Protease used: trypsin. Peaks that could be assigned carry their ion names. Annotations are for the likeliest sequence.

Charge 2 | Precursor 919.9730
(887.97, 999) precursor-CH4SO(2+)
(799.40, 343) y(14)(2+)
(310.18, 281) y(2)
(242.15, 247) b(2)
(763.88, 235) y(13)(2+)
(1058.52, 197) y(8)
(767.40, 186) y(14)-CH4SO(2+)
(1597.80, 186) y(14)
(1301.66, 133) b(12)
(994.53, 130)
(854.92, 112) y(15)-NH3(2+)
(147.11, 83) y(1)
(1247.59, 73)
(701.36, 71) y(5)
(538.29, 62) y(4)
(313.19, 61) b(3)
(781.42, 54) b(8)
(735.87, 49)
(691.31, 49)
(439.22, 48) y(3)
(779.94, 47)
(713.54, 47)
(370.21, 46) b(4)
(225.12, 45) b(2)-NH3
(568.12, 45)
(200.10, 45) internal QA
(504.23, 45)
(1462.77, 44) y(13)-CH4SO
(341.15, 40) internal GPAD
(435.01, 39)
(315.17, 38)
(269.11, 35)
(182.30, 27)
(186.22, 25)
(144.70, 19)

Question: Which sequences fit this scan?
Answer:
* IQAGPADKPM(ox)IYVEYK | near certain

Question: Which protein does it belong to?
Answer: Heat shock 70 kDa protein 1 (HSP70-1, P22953), residues 97 to 112; the same sequence is also encoded elsewhere (other genes: 1).

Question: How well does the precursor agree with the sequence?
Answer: m/z (calc) = 919.9715; error = +1.6 ppm.

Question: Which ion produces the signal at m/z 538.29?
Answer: The signal at m/z 538.29 is annotated y(4): the last 4 residues (VEYK), charge 1+.